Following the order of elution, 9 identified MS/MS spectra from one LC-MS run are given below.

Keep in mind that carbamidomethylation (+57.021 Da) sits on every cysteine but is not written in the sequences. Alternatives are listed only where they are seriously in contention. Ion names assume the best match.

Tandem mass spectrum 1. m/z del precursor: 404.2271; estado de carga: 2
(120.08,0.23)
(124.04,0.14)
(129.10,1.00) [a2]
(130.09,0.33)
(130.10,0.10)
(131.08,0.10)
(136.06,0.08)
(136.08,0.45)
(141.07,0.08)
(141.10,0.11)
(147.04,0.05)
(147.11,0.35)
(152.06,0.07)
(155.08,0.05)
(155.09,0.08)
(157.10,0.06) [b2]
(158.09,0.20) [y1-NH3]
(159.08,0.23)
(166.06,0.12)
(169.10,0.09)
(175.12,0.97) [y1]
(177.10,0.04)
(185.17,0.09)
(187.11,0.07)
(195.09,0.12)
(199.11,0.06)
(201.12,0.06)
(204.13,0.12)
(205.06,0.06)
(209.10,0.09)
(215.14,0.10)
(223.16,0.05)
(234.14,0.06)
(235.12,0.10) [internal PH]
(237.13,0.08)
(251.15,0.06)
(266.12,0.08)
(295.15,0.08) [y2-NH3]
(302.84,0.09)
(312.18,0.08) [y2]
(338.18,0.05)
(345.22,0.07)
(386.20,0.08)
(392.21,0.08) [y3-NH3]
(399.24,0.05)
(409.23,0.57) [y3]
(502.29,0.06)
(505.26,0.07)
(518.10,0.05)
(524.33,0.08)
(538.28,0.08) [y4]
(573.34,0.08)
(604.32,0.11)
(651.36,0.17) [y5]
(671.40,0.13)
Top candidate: GVLEPHR, 95%

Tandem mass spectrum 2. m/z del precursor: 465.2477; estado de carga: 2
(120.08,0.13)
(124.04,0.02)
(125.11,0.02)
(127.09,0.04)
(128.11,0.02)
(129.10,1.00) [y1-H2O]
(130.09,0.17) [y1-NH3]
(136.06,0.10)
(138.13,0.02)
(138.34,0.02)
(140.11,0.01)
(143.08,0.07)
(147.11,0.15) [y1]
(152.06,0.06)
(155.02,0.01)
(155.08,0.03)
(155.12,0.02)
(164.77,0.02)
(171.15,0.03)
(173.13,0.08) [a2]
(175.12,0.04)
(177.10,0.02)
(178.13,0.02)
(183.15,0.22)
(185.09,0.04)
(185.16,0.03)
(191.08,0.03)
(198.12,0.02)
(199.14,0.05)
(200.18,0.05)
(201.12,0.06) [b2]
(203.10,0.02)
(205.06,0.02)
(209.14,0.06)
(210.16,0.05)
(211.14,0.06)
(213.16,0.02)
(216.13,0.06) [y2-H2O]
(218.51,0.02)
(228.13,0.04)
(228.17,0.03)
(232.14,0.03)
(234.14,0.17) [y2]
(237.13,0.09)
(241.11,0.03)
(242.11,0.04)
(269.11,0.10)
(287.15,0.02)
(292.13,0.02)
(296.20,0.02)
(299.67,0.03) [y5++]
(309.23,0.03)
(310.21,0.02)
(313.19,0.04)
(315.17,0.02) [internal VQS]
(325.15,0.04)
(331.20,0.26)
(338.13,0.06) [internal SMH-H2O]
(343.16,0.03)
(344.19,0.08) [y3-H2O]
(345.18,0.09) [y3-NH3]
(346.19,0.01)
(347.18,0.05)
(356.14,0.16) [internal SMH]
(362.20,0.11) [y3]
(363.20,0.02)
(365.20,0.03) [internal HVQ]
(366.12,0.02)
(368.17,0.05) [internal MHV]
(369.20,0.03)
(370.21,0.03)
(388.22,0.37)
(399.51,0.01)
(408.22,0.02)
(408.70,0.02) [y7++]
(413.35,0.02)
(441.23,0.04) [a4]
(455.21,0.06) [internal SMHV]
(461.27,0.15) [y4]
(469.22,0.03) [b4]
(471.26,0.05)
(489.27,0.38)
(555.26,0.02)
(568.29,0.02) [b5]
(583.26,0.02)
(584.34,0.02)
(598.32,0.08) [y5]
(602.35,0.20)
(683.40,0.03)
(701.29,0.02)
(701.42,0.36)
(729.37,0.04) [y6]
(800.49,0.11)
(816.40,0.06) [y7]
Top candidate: LSMHVQSK, 99%
Further peaks fit a co-eluting peptide: KVVLTGPSK, charge 2, m/z 464.80; its peaks: b2 228.17, y3 331.20, y4 388.22, y5 489.27, y6 602.35, y7 701.42, y8 800.49

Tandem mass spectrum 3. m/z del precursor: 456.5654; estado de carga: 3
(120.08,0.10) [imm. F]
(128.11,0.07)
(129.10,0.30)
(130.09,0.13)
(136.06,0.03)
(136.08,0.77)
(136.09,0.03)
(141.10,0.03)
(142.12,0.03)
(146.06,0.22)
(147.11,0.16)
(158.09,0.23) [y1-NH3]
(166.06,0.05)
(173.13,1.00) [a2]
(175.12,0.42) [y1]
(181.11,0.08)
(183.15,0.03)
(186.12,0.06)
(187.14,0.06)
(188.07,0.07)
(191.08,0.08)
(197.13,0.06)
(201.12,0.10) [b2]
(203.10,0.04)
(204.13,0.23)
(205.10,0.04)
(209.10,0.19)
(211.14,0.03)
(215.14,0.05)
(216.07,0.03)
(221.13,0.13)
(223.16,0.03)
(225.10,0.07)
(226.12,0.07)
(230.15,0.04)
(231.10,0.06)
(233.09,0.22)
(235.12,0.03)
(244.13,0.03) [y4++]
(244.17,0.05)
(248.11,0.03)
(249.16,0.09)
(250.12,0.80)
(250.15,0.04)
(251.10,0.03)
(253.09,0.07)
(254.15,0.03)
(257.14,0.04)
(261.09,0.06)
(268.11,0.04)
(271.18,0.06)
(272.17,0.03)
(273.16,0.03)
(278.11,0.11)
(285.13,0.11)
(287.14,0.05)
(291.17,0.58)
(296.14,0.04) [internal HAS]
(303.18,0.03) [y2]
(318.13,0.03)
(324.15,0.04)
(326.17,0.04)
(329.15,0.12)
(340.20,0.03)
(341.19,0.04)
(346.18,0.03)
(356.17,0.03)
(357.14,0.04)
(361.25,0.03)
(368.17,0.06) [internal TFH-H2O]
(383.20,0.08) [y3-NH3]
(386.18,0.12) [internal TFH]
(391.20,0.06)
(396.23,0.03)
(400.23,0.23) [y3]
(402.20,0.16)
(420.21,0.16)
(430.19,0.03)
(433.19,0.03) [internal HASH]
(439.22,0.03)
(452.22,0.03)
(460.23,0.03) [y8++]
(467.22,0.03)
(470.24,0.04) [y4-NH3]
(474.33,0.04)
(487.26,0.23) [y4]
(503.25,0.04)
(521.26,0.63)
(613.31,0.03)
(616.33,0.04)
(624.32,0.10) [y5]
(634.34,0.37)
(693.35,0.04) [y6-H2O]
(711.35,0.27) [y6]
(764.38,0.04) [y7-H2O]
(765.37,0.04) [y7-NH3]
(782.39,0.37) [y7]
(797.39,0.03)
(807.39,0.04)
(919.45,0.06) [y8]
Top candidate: SLTFHASHSPQR, 99%
Further peaks fit a co-eluting peptide: NYITESGK, charge 2, m/z 456.23; its peaks: y1 147.11, y2 204.13, b2 278.11, y3 291.17, b3 391.20, y4 420.21, y5 521.26, y6 634.34

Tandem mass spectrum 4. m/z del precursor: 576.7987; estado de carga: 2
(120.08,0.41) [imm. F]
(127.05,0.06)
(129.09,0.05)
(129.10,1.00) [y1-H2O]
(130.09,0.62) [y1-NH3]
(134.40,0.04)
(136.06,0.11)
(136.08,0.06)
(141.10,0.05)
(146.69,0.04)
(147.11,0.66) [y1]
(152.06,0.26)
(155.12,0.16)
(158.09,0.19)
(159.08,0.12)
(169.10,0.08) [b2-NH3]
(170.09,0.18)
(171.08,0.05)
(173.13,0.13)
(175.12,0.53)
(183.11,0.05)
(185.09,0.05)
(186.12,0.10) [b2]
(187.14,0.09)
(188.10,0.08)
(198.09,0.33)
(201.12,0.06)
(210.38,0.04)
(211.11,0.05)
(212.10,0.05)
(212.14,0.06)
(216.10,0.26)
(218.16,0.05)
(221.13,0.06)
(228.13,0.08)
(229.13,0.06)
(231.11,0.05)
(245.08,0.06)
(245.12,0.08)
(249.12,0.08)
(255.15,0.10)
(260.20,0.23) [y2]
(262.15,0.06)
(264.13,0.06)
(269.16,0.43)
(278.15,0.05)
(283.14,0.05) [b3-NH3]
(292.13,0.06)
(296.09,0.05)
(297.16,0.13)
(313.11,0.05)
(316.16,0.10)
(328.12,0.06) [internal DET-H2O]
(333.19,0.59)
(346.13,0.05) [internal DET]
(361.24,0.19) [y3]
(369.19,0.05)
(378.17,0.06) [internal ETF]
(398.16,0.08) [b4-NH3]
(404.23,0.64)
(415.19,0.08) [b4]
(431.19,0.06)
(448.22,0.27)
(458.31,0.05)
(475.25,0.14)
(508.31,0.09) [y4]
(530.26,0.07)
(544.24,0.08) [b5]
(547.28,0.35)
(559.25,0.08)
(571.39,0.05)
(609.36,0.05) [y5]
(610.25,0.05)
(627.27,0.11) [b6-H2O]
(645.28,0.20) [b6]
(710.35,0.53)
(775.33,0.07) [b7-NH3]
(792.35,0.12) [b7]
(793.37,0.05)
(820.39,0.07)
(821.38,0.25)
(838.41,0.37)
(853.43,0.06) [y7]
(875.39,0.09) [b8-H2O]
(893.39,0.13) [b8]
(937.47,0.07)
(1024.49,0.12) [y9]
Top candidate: KGNDETFTLK, 99%
Further peaks fit a co-eluting peptide: GGTVQYVDASR, charge 2, m/z 576.79; its peaks: y1 175.12, b3 216.10, y2 262.15, y3 333.19, y4 448.22, y5 547.28, y6 710.35, b8 820.39, y7 838.41, y8 937.47

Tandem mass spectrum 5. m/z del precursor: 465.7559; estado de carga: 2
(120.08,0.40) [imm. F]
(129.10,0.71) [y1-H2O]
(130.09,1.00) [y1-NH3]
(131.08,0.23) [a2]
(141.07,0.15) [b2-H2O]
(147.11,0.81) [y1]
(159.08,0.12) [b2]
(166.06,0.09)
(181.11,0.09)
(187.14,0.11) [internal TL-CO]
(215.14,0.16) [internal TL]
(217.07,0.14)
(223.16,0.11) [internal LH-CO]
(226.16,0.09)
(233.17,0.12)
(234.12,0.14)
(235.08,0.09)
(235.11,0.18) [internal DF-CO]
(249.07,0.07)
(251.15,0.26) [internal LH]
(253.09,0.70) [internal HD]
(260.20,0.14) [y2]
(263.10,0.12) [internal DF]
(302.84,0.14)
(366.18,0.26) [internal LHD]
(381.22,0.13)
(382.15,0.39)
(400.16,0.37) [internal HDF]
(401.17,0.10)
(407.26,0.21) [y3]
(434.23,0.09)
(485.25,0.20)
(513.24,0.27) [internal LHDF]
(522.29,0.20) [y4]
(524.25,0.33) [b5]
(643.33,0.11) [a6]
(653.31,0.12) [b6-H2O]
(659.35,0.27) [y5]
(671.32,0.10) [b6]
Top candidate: GTLHDFLK, 99%

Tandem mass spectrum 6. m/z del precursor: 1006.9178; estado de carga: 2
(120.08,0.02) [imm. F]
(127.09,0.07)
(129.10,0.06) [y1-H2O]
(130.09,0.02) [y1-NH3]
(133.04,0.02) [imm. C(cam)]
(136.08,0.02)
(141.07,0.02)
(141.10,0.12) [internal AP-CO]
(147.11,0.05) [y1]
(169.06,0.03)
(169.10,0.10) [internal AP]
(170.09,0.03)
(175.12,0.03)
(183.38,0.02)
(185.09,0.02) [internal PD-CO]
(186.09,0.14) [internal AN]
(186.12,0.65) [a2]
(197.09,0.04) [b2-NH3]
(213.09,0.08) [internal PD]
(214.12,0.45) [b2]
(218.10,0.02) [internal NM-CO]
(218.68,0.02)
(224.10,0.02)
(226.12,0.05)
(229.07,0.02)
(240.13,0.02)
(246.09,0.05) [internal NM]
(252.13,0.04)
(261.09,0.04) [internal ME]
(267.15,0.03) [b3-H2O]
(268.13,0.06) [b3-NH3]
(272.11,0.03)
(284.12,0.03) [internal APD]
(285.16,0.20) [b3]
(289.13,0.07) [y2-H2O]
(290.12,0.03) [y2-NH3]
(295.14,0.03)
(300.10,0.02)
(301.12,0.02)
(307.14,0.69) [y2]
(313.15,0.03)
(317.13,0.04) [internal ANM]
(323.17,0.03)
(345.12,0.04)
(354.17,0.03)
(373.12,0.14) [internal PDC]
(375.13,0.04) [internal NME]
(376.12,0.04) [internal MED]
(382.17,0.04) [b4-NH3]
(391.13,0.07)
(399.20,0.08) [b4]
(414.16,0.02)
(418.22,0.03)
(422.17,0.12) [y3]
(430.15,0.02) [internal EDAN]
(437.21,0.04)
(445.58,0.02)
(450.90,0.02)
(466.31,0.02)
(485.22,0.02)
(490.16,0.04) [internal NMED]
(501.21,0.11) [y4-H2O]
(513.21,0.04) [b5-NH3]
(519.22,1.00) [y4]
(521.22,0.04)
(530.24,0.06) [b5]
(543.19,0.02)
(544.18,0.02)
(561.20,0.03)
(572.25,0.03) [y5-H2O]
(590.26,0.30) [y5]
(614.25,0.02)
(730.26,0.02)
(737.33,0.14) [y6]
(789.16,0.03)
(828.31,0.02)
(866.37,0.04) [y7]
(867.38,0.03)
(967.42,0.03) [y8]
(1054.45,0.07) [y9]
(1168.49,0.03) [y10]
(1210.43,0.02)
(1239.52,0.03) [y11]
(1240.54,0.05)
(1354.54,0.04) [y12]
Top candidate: NVANMEDANSTEFAPDCK, 99%

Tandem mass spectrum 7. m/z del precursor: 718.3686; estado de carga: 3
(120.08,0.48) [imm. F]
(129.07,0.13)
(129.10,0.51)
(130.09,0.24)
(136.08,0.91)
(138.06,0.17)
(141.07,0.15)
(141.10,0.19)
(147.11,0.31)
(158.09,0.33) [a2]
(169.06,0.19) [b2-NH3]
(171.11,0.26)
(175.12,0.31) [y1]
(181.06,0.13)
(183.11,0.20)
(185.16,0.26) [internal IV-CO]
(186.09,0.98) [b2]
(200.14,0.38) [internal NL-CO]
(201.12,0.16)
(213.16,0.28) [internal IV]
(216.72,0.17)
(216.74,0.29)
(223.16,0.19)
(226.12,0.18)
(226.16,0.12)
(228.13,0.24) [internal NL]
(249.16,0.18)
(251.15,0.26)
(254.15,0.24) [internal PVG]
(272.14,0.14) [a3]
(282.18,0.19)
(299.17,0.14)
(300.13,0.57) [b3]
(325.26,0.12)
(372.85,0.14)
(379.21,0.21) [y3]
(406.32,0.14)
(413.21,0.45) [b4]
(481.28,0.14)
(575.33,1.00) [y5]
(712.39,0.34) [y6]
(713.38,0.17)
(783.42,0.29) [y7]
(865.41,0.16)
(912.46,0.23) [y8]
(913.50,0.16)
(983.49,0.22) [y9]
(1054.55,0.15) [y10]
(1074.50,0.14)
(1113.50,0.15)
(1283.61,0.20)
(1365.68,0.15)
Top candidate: NANLIVVM(+15.99)GGNAAEAHPVGFR, 99%

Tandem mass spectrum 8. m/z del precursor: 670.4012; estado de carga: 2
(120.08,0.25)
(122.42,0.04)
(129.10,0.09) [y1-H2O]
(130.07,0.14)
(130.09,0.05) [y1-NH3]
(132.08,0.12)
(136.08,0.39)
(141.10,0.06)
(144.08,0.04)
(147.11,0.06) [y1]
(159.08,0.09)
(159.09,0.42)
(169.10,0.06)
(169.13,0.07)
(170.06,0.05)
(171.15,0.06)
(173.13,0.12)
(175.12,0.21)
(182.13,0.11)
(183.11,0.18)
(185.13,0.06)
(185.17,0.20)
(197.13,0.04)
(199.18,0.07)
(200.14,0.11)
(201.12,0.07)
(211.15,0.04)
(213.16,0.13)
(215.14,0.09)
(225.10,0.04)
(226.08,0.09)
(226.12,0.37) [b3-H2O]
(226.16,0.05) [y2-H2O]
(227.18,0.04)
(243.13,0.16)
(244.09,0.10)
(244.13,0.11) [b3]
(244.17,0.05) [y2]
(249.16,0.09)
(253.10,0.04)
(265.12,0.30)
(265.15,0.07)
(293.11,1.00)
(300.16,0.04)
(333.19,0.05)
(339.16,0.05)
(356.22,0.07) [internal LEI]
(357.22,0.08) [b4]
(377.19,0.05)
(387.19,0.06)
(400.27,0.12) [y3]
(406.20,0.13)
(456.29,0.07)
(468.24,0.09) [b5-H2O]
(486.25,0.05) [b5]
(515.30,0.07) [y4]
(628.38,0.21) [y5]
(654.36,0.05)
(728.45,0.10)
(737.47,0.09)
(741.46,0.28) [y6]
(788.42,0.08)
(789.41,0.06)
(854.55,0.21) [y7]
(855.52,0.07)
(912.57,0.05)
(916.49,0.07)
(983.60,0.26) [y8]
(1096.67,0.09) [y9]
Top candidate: GSVLEIILDRPK, 99%

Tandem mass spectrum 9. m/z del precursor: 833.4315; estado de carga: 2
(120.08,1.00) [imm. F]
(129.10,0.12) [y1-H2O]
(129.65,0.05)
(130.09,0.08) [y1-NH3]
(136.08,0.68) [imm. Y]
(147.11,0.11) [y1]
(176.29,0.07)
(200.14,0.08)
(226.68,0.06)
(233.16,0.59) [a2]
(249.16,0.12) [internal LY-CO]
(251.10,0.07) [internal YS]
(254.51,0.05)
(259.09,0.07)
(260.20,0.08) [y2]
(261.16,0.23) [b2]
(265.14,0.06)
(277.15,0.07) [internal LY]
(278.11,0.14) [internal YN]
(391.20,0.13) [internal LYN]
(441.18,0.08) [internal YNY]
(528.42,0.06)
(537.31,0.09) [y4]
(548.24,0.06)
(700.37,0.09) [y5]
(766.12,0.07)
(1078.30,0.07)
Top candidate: FLYSDNILYNYIK, 90%

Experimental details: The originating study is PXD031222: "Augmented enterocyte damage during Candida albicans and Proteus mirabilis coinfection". Organisms in this study: Candida albicans and Proteus mirabilis HI4320. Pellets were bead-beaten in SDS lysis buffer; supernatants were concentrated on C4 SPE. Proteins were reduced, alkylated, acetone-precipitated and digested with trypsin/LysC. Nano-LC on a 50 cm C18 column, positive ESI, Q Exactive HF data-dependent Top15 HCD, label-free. Sample details: strain: HI4320; medium: KBM cell culture medium; treatment: none (unconditioned medium); time: 5 h. The proteins underwent trypsin digestion. MS used: Q Exactive HF.